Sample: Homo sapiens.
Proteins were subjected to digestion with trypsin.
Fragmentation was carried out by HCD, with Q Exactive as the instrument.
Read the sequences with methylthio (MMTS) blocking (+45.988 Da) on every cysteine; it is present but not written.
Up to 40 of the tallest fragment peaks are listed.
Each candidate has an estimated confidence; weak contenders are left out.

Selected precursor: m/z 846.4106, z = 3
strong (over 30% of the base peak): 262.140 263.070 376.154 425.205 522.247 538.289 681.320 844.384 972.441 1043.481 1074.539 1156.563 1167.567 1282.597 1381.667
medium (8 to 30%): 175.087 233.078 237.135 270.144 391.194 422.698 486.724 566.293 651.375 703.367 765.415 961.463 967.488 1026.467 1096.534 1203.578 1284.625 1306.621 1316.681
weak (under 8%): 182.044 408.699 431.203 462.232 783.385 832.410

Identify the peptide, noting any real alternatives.
VHTVEDYQAIVDAEW[+15.9949]NILYDK
Confidence in the match: 0.90
Other candidates: none close

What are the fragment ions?
262.140 y2
425.205 y3
538.289 y4
651.375 y5
765.415 y6
967.488 y7
1096.534 y8
1167.567 y9
1282.597 y10
1381.667 y11
237.135 b2
566.293 b5
681.320 b6
844.384 b7
422.698 b7++
972.441 b8
486.724 b8++
1043.481 b9
522.247 b9++
1156.563 b10
1026.467 b9-NH3

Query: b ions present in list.
b2, b5, b6, b7, b8, b9 and b10.

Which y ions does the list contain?
y2, y3, y4, y5, y6, y7, y8, y9, y10 and y11.

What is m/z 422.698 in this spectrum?
m/z 422.698 corresponds to b7++, i.e. the first 7 residues (VHTVEDY), charge 2+.

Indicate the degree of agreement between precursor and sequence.
The calculated m/z equals 846.4113; accordingly, the error equals -0.9 ppm.